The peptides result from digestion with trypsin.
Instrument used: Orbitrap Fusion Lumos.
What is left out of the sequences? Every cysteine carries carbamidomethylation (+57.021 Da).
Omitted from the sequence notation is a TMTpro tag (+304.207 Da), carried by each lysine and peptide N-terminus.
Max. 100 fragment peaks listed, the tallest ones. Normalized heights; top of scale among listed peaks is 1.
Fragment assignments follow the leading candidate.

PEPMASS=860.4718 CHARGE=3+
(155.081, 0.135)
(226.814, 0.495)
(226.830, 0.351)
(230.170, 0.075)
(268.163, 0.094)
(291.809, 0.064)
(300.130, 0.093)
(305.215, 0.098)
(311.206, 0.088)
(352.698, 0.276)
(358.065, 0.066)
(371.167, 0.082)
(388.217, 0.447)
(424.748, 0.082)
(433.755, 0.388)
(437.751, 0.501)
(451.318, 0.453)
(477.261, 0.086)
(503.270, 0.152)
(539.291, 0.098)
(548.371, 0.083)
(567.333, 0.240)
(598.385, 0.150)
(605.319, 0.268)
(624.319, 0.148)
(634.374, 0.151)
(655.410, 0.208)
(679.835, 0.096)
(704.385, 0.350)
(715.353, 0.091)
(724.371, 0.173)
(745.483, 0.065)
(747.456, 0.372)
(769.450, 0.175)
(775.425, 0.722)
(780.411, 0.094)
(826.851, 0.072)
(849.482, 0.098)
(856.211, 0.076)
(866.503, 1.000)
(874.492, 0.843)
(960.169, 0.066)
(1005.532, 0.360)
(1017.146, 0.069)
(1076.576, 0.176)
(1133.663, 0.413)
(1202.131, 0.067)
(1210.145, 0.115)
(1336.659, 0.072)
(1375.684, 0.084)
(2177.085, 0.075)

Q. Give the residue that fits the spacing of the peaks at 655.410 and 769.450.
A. Gap: 114.040 | Match: asparagine (N) | Residue mass: 114.043

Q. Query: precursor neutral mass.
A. The value is 2578.394 Da, the product of (m/z − 1.00728) and 3.

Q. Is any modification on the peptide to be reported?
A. No modification to report.

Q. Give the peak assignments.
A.
155.081  internal PG
268.163  internal PGL
300.130  internal NGQ
305.215  whole tag
371.167  internal ANGQ
433.755  y5(2+)
451.318  y1
477.261  b2
567.333  y8(2+)
598.385  y2
605.319  b3
655.410  y3
704.385  b4
769.450  y4
775.425  b5
849.482  y5-17
866.503  y5
874.492  b6
1005.532  b7
1076.576  b8
1133.663  y8
1375.684  b11

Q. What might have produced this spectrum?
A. GDQVAVMANGQAPGLPNGFK, probability 0.99

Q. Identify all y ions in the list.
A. y1, y2, y3, y4, y5 and y8.